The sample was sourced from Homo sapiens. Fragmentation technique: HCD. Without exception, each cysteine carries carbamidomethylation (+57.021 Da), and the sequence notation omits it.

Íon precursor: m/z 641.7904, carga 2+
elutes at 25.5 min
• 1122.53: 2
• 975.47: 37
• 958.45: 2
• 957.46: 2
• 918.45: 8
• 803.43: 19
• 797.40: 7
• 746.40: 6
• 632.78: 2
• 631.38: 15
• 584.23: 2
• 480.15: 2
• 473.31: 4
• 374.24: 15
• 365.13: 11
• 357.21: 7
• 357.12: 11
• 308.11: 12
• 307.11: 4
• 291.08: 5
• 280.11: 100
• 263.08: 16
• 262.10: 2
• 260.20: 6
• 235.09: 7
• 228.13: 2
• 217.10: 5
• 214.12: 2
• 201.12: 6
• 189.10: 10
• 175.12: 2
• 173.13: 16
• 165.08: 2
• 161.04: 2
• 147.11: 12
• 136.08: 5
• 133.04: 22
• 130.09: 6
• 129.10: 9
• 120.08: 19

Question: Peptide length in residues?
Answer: 12 residues in total.

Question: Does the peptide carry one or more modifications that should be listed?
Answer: Negative.

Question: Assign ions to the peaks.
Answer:
147.11,y1
260.20,y2
374.24,y3
473.31,y4
631.38,y6
746.40,y7
803.43,y8
918.45,y9
975.47,y10
1122.53,y11
308.11,b2
365.13,b3
480.15,b4
129.10,y1-H2O
130.09,y1-NH3
357.21,y3-NH3
957.46,y10-H2O
958.45,y10-NH3
133.04,a1
280.11,a2
632.78,p-H2O(2+)
173.13,int TV-CO
201.12,int TV
214.12,int VN
228.13,int NL
120.08,immonium F

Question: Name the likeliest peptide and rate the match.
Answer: CFGDGDGTVNLK
Reliability: 99%